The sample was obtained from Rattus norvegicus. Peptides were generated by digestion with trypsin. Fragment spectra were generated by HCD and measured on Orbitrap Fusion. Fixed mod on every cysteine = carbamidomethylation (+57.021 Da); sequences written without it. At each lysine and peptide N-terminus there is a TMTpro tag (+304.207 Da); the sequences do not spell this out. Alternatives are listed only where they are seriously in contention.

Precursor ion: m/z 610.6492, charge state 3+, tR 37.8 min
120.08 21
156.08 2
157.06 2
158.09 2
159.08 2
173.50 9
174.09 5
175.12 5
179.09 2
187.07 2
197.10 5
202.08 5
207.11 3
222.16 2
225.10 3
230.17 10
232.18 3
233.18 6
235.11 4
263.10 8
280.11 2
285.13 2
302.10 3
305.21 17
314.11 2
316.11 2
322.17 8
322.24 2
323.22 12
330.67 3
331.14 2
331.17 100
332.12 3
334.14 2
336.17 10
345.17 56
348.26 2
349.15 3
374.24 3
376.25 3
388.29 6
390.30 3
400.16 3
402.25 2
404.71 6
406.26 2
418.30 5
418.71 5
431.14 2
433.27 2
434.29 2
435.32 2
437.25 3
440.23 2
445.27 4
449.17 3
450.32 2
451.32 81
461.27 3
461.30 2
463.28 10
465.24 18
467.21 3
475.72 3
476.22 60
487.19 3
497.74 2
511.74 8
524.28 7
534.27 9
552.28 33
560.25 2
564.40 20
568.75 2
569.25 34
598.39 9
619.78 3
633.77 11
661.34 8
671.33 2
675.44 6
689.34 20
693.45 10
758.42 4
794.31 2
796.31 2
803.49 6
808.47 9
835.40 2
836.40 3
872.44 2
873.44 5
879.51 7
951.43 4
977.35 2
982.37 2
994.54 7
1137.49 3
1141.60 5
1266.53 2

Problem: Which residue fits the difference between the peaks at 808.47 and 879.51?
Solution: The step is 71.04; alanine (A) has residue mass 71.04 and matches it.

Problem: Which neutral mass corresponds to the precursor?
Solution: 1828.926 Da. Working: subtract the proton mass 1.00728 from the m/z, then multiply by 3.

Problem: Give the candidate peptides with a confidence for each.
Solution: CSHFDADEIK - 0.99

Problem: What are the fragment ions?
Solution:
ion	m/z
imm. F	120.08
internal-DA-28	159.08
internal-DA	187.07
internal-SH-28	197.10
internal-SH	225.10
internal-FD-28	235.11
internal-FD	263.10
internal-HF	285.13
internal-DAD	302.10
intact tag	305.21
internal-ADE	316.11
internal-FDA	334.14
b(3)-18^2	336.17
b(3)^2	345.17
internal-HFD	400.16
b(4)^2	418.71
internal-DADE	431.14
y(1)-17	434.29
a(1)	437.25
internal-FDAD	449.17
y(1)	451.32
b(1)	465.24
b(5)-18^2	467.21
b(5)^2	476.22
internal-SHFD	487.19
b(6)^2	511.74
a(2)	524.28
b(2)-18	534.27
b(2)	552.28
b(7)-18^2	560.25
y(2)	564.40
b(7)^2	569.25
b(8)^2	633.77
a(3)	661.34
b(3)-18	671.33
y(3)-18	675.44
b(3)	689.34
y(3)	693.45
y(4)	808.47
b(4)	836.40
y(5)	879.51
b(5)	951.43
y(6)	994.54
b(7)	1137.49
y(7)	1141.60
b(8)	1266.53

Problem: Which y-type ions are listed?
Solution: y1, y2, y3, y4, y5, y6 and y7.

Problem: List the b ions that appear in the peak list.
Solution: b1, b2, b3, b4, b5, b6, b7 and b8.

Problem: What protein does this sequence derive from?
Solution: Calcineurin subunit B type 1 (Ppp3r1, P63100), residues 12 to 21; it is shared, with other genes numbering 1.

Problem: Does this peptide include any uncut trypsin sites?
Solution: There are none.